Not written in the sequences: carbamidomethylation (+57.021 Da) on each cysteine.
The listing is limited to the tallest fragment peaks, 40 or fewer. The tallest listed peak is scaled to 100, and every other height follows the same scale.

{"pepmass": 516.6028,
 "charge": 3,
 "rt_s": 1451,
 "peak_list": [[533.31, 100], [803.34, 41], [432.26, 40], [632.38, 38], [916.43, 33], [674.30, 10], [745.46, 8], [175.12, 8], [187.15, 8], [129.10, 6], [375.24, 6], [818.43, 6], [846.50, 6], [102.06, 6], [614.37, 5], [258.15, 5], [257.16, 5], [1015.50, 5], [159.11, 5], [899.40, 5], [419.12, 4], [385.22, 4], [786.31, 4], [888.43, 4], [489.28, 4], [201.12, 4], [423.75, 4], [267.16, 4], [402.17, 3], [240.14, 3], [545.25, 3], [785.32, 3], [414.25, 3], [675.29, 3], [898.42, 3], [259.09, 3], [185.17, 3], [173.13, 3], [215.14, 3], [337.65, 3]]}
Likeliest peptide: KQQCEELVTGTVR [almost certain, 99%]
PTMs: only the fixed ones; Monoisotopic mass: 1546.7773 Da; Cleavages seen: 10 of 12; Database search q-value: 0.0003; Precursor neutral mass: 1546.787 Da
Assignments: 175.12 = y1, 375.24 = y3, 432.26 = y4, 533.31 = y5, 267.16 = y5(2+), 632.38 = y6, 745.46 = y7, 257.16 = b2, 385.22 = b3, 545.25 = b4, 674.30 = b5, 337.65 = b5(2+), 803.34 = b6, 402.17 = b6(2+), 916.43 = b7, 1015.50 = b8, 414.25 = y4-H2O, 258.15 = y5-H2O(2+), 614.37 = y6-H2O, 240.14 = b2-NH3, 785.32 = b6-H2O, 786.31 = b6-NH3, 898.42 = b7-H2O, 899.40 = b7-NH3, 888.43 = a7, 173.13 = VT-CO internal, 201.12 = VT internal, 259.09 = EE internal, 419.12 = CEE internal, 102.06 = imm. E, 675.29 = b5+i

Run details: The sample: run type: standard; material: synthetic tryptic peptide pool. Fragmentation: HCD; instrument: Orbitrap Fusion ETD. These are synthetic peptides, not a digest.